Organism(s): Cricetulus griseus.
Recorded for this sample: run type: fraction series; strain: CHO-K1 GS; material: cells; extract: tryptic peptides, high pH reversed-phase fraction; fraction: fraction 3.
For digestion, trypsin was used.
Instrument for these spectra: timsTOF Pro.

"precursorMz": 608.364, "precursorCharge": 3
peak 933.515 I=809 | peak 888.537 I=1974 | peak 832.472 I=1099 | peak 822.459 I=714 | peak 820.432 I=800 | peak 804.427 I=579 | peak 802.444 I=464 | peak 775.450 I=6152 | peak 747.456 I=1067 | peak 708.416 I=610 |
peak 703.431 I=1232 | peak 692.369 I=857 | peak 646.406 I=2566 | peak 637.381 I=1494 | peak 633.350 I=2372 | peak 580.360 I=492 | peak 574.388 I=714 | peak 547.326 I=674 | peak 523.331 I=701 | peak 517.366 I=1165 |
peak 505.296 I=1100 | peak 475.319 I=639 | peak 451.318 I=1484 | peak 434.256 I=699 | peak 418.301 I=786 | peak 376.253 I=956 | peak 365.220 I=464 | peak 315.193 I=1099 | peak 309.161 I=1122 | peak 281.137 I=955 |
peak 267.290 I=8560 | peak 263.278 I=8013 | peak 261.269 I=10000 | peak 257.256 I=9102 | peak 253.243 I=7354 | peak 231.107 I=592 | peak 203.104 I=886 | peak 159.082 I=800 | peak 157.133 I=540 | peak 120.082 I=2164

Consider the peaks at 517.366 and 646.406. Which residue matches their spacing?
Peak-to-peak difference 129.040; matches glutamate (E), residue mass 129.043.

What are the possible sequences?
[TMTpro]-LVEELINAGEK[TMTpro] [0.99]

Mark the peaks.
775.450: b4
646.406: b3
888.537: b5
637.381: y3
451.318: y1
517.366: b2
747.456: a4
418.301: b1
822.459: y5
708.416: y4
580.360: y2
Likely also present: [TMTpro]-EAQVSALQALFGER/3 at m/z 608.33, with b3 633.350, y6 692.369, y7 820.432, y8 933.515